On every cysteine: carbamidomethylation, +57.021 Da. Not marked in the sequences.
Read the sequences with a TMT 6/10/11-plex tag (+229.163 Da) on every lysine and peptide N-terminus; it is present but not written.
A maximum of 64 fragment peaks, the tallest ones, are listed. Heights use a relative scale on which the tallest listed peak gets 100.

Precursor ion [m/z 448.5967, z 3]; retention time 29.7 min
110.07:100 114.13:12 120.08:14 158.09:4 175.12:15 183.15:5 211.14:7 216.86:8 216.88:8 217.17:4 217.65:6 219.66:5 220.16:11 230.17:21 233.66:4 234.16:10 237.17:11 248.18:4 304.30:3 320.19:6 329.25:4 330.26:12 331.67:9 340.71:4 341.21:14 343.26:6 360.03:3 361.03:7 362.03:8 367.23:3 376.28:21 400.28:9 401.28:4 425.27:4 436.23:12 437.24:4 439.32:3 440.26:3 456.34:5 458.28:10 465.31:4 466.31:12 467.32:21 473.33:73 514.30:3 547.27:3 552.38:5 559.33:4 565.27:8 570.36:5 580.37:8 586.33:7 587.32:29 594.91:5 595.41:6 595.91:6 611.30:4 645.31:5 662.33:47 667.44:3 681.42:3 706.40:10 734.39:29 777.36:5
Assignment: IDEFHPK - confident
Chemical formula: C57[13C]8H100N12[15N]2O16 | Calculated mass: 1342.7651 Da | Precursor error: +2.4 ppm | Intensity explained: 48% | Cleavages seen: 6 of 6 | Species: Rattus norvegicus | Stretches of unproven order: none
Peak identities:
* 376.28 = y1
* 473.33 = y2
* 237.17 = y2^2
* 343.26 = b1
* 458.28 = b2
* 587.32 = b3
* 734.39 = b4
* 436.23 = b5^2
* 559.33 = a3
* 706.40 = a4
* 110.07 = imm(H)
* 120.08 = imm(F)
* 230.17 = cleaved tag

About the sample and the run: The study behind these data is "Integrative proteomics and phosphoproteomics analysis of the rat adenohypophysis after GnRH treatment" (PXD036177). Taxon: Rattus norvegicus. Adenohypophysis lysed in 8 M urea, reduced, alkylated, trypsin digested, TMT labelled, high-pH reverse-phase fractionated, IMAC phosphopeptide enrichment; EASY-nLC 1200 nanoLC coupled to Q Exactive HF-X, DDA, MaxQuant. Digestion enzyme: trypsin. Ion dissociation was performed by HCD.